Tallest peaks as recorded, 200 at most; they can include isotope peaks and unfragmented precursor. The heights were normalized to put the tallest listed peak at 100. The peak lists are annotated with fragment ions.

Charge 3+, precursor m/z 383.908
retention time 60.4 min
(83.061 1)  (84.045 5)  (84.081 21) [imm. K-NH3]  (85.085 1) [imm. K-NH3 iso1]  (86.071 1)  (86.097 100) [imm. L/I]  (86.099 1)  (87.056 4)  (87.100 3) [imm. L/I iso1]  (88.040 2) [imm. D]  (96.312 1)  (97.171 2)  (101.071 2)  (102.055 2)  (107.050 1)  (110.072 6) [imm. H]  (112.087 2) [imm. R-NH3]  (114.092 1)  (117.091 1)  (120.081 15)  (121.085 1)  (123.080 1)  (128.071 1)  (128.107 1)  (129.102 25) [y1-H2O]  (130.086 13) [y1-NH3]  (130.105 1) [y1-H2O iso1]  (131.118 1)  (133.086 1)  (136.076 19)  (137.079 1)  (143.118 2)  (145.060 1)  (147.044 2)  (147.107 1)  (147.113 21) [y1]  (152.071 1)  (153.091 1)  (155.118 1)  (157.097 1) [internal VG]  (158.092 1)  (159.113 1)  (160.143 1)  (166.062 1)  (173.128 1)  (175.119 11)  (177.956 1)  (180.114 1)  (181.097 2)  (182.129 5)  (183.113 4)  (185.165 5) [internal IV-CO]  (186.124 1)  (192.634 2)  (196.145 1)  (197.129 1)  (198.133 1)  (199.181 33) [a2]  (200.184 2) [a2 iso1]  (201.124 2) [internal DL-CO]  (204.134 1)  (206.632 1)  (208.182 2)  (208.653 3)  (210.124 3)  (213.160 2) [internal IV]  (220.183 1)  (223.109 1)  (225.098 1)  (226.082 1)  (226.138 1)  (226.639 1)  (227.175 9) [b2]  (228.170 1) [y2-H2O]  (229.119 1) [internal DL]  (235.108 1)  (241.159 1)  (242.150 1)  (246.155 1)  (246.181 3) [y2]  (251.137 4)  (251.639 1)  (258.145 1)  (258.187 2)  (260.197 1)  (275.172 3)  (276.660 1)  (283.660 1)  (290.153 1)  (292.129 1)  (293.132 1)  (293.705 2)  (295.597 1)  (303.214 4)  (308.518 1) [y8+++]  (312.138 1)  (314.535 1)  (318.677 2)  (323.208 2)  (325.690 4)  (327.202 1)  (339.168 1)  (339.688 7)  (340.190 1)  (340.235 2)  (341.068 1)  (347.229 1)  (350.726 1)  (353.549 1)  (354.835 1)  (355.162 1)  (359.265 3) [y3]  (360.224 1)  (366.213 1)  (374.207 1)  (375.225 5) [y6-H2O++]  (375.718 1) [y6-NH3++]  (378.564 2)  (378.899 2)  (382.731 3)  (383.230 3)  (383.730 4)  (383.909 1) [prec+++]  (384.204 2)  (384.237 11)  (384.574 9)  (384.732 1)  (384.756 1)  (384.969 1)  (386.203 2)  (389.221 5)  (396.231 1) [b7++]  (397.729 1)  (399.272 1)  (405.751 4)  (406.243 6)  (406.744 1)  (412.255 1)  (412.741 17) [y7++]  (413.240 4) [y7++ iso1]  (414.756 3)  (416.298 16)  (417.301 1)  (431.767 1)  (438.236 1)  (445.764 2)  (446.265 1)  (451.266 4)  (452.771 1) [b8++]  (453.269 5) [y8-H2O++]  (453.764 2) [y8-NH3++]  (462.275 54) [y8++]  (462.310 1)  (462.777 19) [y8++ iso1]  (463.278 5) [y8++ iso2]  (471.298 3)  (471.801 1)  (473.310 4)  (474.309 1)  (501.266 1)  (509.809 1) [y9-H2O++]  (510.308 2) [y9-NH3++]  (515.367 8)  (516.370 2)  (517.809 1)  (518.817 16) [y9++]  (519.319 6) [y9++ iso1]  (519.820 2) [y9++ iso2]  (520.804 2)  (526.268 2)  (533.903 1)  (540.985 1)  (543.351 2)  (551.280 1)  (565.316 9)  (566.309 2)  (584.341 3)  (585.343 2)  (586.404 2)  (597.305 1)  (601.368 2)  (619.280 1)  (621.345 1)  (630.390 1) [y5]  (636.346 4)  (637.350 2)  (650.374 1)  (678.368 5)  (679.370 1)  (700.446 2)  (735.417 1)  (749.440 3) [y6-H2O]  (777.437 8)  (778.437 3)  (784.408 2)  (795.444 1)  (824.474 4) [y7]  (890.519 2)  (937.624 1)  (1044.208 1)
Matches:
1) LIVGHRDLVK	high, 98%
Modified residues: none | Molecular formula: C52H92N16O13 | Calculated mass: 1148.7030 Da | Bonds covered: 7 of 9 | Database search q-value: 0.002 | Taxon: Drosophila melanogaster | Observed mass: 1148.702 Da | Residues the ladder does not order: G4-H5, R6-D7

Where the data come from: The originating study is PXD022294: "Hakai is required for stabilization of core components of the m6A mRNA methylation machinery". Biological source: Drosophila melanogaster. Sample details: strain: S2R+; material: cells; genotype: control knockdown (lacZ dsRNA). Proteins were proteolysed with trypsin. Peptides were fragmented with HCD and the spectra were recorded on Q Exactive Plus.